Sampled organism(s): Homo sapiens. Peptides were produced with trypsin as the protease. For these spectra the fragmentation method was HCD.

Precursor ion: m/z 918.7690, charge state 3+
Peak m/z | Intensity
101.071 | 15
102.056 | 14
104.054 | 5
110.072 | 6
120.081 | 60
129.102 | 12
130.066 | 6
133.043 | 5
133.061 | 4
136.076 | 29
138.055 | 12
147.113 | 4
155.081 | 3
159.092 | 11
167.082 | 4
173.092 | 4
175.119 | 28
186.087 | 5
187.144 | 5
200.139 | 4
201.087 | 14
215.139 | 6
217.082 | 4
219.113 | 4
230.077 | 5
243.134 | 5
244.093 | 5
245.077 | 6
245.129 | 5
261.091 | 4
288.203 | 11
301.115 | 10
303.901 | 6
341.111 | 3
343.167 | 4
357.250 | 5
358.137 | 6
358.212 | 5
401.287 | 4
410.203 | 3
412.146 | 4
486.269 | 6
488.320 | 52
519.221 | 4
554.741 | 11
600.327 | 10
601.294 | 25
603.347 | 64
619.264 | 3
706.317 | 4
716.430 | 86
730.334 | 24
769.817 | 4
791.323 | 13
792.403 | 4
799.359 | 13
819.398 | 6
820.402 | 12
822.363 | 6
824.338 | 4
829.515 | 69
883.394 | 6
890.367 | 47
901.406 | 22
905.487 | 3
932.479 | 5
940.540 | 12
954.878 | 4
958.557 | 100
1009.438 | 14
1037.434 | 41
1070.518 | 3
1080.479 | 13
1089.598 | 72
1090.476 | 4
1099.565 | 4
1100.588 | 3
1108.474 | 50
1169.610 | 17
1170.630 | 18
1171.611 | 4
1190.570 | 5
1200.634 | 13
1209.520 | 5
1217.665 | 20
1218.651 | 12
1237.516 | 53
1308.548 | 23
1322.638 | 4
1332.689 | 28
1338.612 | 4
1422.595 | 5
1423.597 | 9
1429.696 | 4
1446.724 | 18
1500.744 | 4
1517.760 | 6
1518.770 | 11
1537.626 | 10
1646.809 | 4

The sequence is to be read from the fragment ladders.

The precursor has m/z 918.7690 and charge 3+, which gives a neutral mass of 2753.285 Da.

y-ion series, C-terminus onward, starting at 19.018 (water plus a proton):
y1 175.119: +156.101 = R
y2 288.203: +113.084 = L/I
y3 401.287: +113.084 = L/I
y4 488.320: +87.033 = S
y5 603.347: +115.027 = D
y6 716.430: +113.083 = L/I
y7 829.515: +113.085 = L/I
y8 958.557: +129.042 = E
y9 1089.598: +131.041 = M
y10 1217.665: +128.067 = Q
y11 1332.689: +115.024 = D
y12 1446.724: +114.035 = N
y13 1517.760: +71.036 = A
y14 1646.809: +129.049 = maybe E
Subtracting the last y ion from MH+: 1107.48 = a gap of unknown composition

The b ladder begins at 1.007 (a proton) and is read from the N-terminus:
b? 486.269: +485.262 = a gap of unknown composition
b? 601.294: +115.025 = D
b? 730.334: +129.040 = E
b? 890.367: +160.033 = C(+57.02)
b? 1037.434: +147.067 = F
b? 1108.474: +71.040 = A
b? 1237.516: +129.042 = maybe E
b? 1308.548: +71.032 = A
b? 1422.595: +114.047 = N
b? 1537.626: +115.031 = D

Sequence with mass gaps: {485.262}DEC(cam)FA{129.042}ANDQMELLDSLLR. Read L as L or I.

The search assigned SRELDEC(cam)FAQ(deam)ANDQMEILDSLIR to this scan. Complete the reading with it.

485.262 Da is SREL, whose residues add up to 485.260.
129.042 Da is Q(deam), whose residues add up to 129.043.
Total: 2753.264 Da calculated, 2753.285 Da from the precursor.

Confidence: secure
Identified fragments: imm. Q (101.071) | imm. E (102.056) | imm. M (104.054) | imm. F (120.081) | imm. C(cam) (133.043) | internal AQ(deam)-CO (173.092) | y1 (175.119) | internal AN (186.087) | internal AQ(deam) (201.087) | internal EL-CO (215.139) | internal DE-CO (217.082) | internal FA (219.113) | internal ND (230.077) | internal EL (243.134) | internal DQ (244.093) | internal DE (245.077) | internal ME (261.091) | y2 (288.203) | internal AND (301.115) | internal NDQ (358.137) | y3 (401.287) | b4 (486.269) | y4 (488.320) | b8^2 (519.221) | b9^2 (554.741) | y10-H2O^2 (600.327) | b5 (601.294) | y5 (603.347) | b10^2 (619.264) | y6 (716.430) | b6 (730.334) | b14-H2O^2 (824.338) | y7 (829.515) | b7 (890.367) | y8-H2O (940.540) | b16-NH3^2 (954.878) | y8 (958.557) | a8 (1009.438) | b8 (1037.434) | a9 (1080.479) | y9 (1089.598) | b9 (1108.474) | y10-NH3 (1200.634) | a10 (1209.520) | y10 (1217.665) | b10 (1237.516) | b11 (1308.548) | y11 (1332.689) | b12 (1422.595) | y12-NH3 (1429.696) | y12 (1446.724) | y13-NH3 (1500.744) | y13 (1517.760) | y13+i (1518.770) | b13 (1537.626) | y14 (1646.809)